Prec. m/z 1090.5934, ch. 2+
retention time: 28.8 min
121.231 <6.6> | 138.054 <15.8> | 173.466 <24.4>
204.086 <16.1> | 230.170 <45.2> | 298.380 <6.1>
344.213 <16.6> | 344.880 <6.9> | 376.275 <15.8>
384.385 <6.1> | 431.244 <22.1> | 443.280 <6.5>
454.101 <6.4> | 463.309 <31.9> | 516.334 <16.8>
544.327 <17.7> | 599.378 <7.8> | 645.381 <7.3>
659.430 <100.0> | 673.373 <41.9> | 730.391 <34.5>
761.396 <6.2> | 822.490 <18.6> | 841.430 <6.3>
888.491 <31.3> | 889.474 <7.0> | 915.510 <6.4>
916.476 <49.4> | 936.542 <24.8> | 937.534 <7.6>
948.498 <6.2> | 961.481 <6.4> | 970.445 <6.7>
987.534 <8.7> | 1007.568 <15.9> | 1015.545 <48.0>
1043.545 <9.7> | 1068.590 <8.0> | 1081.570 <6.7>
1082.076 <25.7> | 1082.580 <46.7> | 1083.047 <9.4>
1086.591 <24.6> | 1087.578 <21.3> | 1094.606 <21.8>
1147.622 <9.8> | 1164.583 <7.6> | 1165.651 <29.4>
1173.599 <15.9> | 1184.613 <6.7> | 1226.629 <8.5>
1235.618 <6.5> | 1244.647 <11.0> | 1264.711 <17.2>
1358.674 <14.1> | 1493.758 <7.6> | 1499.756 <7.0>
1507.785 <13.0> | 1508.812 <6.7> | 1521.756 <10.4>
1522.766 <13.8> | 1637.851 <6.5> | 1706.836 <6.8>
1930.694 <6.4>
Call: (tmt)-NSIEGWVASANYPVSK(tmt) (confident, 99%)
Modifications: a TMT 6/10/11-plex tag on the N-terminus and a TMT 6/10/11-plex tag on K16
Share of listed intensity explained: 72%
Bonds covered: 14 of 15
Observed mass: 2179.172 Da
Annotation: 659.430 [y4], 916.476 [b6], 1015.545 [b7], 1082.580 [parent-NH3²⁺ isotope], 230.170 [cleaved tag], 673.373 [b4], 730.391 [b5], 463.309 [y2], 1165.651 [y9], 1082.076 [parent-NH3²⁺], 936.542 [y6], 1086.591 [b8], 431.244 [b2], 1094.606 [y8], 822.490 [y5], 544.327 [b3], 1264.711 [y10], 516.334 [a3], 344.213 [b1], 1173.599 [b9], 1007.568 [y7], 376.275 [y1], 1358.674 [b11], 1522.766 [b12 isotope], 1507.785 [y12], 1244.647 [b10], 1521.756 [b12], 1147.622 [y9-H2O], 1226.629 [b10-H2O], 1493.758 [a12], 645.381 [a4], 1081.570 [parent-H2O²⁺]

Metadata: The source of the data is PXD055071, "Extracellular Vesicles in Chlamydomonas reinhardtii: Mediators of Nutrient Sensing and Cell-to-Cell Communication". Organism of origin: Chlamydomonas reinhardtii. Recorded for this sample: material: extracellular vesicles from culture medium. Enzymatic digestion was performed using trypsin. The spectra come from Orbitrap Fusion, and fragmentation was by HCD.